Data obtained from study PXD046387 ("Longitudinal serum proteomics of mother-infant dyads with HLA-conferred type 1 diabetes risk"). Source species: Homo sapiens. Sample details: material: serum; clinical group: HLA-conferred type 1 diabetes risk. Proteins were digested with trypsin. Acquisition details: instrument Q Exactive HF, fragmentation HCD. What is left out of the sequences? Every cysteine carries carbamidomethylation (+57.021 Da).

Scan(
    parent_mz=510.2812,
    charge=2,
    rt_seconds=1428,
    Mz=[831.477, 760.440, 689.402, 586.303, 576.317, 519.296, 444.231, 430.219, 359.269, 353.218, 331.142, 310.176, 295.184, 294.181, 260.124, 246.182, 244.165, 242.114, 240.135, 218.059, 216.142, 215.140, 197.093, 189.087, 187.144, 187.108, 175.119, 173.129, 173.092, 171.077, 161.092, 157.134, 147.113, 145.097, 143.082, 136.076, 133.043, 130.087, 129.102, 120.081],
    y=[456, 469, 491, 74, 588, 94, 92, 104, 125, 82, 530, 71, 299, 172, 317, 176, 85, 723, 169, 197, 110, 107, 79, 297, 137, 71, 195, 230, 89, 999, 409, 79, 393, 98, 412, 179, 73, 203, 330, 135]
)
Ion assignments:
147.113	y(1) +K
246.182	y(2) +V
359.269	y(3) +L
519.296	y(4) +C
576.317	y(5) +G
689.402	y(6) +L
760.440	y(7) +A
831.477	y(8) +A
189.087	b(2) +ST
260.124	b(3) +A
129.102	y(1)-H2O
130.087	y(1)-NH3
171.077	b(2)-H2O
242.114	b(3)-H2O
161.092	a(2)
143.082	AA internal
145.097	TA-CO internal
173.092	TA internal
218.059	GC internal
331.142	LGC internal
444.231	LGCL internal
133.043	immonium C(cam)
Peptide candidates:
1. STAALGCLVK, 99%
Mods: only the fixed ones | Elemental formula: C43H78N12O14S | Precursor mass error: -0.3 ppm | Matched intensity: 76% | Neutral mass: 1018.548 Da | Order not shown by the fragments: S1-T2